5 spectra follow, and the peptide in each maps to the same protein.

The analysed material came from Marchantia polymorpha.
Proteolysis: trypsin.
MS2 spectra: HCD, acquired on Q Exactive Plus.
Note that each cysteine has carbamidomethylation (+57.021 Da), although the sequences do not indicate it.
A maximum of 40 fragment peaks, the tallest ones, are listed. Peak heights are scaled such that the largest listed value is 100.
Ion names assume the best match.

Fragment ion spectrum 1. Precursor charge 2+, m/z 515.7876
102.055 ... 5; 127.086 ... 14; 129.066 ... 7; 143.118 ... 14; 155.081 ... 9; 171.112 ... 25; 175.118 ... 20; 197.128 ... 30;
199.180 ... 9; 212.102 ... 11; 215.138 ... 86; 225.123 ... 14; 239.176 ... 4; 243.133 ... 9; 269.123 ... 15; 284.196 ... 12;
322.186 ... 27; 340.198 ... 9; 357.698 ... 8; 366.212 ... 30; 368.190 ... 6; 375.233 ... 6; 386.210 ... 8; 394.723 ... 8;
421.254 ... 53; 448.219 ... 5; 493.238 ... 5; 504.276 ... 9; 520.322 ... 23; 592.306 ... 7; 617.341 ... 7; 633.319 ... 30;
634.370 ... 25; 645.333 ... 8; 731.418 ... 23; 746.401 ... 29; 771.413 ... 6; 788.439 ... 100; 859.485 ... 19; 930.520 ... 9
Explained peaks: a1 (102.055); int GP-28 (127.086); int GP (155.081); y1 (175.118); int PN (212.102); a2 (215.138); b2-18 (225.123); b2 (243.133); int GPN (269.123); y2 (322.186); y6-17^2 (357.698); y6^2 (366.212); int GPNV (368.190); y7-17^2 (386.210); y7^2 (394.723); y3 (421.254); b5-18 (493.238); y4 (520.322); b6-18 (592.306); y5-17 (617.341); y5 (634.370); y6 (731.418); y7-17 (771.413); y7 (788.439)
Best candidate: EIGPNVVFR (confidence 0.99)
Likely interfering peptide: VALLEESLR (2+), giving b2 (171.112); b3 (284.196); y3 (375.233); y4 (504.276); y5 (633.319); y6 (746.401); y7 (859.485); y8 (930.520)

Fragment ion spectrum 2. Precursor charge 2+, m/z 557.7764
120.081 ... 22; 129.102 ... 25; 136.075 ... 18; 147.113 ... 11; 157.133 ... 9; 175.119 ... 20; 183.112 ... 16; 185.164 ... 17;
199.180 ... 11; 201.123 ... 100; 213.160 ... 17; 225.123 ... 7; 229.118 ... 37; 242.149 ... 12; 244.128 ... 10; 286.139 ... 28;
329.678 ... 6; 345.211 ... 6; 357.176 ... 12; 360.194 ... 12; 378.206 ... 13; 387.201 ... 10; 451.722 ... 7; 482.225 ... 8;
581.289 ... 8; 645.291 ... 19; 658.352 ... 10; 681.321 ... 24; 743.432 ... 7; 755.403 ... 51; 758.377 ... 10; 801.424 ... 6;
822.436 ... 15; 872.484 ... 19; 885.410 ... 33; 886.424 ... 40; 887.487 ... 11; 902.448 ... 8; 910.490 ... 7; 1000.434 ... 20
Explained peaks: y1-18 (129.102); imm(Y) (136.075); y1 (147.113); a2 (201.123); b2 (229.118); int IGA (242.149); b3 (286.139); b4 (357.176); y4 (482.225); y5-64 (581.289); y5 (645.291); y6 (758.377); y8-64 (822.436); y8 (886.424)
Best candidate: DIGAIYSM(+15.99)TK (confidence 0.99)

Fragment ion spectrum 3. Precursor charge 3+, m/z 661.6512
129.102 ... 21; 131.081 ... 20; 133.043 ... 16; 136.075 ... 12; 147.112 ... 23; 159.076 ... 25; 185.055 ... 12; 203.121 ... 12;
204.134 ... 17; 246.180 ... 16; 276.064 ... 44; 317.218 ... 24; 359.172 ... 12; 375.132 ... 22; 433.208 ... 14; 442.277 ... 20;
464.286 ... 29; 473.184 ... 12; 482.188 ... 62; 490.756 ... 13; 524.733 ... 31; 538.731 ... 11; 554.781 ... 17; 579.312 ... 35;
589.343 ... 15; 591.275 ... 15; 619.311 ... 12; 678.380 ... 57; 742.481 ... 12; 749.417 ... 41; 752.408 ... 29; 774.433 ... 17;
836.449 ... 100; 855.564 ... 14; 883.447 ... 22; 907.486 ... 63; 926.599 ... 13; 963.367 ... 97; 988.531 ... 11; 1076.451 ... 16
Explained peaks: y1-18 (129.102); int AS-28 (131.081); a1 (133.043); y1 (147.112); int AS (159.076); y2 (246.180); b2 (276.064); y3 (317.218); b3 (375.132); int AVDF (433.208); y4 (464.286); b8-18^2 (473.184); b8^2 (482.188); b9^2 (538.731); y5 (579.312); y6 (678.380); y7 (749.417); y8 (836.449); y9 (907.486); b8 (963.367); b9 (1076.451)
Best candidate: CDVTKEDDIASAVDFAVK (confidence 0.99)

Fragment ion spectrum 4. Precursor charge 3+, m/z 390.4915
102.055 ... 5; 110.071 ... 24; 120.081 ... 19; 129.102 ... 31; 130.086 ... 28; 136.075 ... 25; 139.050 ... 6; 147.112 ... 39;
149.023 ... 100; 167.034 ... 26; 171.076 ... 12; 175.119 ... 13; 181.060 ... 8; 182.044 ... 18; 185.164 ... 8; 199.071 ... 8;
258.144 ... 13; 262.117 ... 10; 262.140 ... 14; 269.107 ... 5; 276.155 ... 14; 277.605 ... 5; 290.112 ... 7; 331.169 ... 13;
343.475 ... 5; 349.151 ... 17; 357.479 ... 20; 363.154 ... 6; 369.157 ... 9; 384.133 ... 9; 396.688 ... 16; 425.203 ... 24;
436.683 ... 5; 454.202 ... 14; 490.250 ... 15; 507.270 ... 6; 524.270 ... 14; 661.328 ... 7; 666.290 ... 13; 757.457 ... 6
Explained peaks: imm(H) (110.071); y1-18 (129.102); y1-17 (130.086); imm(Y) (136.075); y1 (147.112); b2-64 (199.071); y2 (262.140); y5^2 (331.169); precursor-64^3 (369.157); int DMH (384.133); y6^2 (396.688); y3 (425.203); y7^2 (454.202); y4 (524.270); y5 (661.328)
Best candidate: DM(+15.99)DMHVYDK (confidence 0.98)

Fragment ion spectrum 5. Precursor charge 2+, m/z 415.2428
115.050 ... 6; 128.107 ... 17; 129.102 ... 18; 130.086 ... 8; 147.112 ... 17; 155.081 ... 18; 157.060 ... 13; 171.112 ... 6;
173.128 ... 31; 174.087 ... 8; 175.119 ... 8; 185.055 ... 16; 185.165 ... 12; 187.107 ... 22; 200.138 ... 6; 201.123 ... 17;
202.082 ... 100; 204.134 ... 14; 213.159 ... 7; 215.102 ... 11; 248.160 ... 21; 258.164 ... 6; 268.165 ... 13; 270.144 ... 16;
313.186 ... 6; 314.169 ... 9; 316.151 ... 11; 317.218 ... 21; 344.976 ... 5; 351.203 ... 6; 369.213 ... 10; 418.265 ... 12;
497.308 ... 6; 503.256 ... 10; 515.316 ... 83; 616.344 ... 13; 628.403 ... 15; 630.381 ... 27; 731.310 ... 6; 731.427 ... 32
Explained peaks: y1-18 (129.102); y1-17 (130.086); y1 (147.112); int PG (155.081); int GI (171.112); a2 (174.087); b2-17 (185.055); y4-17^2 (201.123); b2 (202.082); y2 (248.160); y5^2 (258.164); int IPG (268.165); int PGIT (369.213); y4 (418.265); y5-18 (497.308); y5 (515.316); y6 (628.403)
Best candidate: SNIPGITK (confidence 0.99)

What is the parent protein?
Uncharacterized protein (AXG93_1953s1440, A0A176VQJ9).

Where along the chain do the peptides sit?
EIGPNVVFR (88-96), CDVTKEDDIASAVDFAVK (98-115), DMDMHVYDK (142-150), DIGAIYSMTK (192-201), SNIPGITK (202-209).

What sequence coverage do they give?
54 of 308 residues (18%).